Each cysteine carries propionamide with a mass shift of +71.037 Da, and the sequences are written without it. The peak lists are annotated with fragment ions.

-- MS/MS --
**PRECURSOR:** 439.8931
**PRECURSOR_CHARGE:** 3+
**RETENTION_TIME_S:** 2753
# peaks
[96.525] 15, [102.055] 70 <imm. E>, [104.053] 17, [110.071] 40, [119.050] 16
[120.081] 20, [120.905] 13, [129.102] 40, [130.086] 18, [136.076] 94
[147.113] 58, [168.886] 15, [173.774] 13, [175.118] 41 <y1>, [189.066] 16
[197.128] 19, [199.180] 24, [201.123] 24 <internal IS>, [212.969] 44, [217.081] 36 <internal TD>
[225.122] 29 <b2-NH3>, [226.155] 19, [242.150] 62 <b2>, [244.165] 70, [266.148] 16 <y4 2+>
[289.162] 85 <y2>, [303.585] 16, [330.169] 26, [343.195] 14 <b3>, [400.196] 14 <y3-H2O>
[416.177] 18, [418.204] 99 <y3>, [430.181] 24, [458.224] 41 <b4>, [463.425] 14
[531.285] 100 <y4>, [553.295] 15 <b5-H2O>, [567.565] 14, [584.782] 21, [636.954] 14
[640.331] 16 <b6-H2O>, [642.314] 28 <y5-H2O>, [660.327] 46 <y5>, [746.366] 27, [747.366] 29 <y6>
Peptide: LQTDISELENR (very high)
Formula: C54H92N16O22; Monoisotopic mass: 1316.6572 Da; Source protein: Leucine zipper transcription factor-like protein 1 (LZTFL1, Q3ZBL4); Residues: 98-108; Taxon: Bos taurus

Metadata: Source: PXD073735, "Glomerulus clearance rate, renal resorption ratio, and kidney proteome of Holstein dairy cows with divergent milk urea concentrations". organism=Bos taurus. Conditions of this sample: strain: German Holstein; material: kidney cortex and medulla; medium: total mixed ration, 15% crude protein. The digestion used trypsin. Instrument: Q Exactive HF.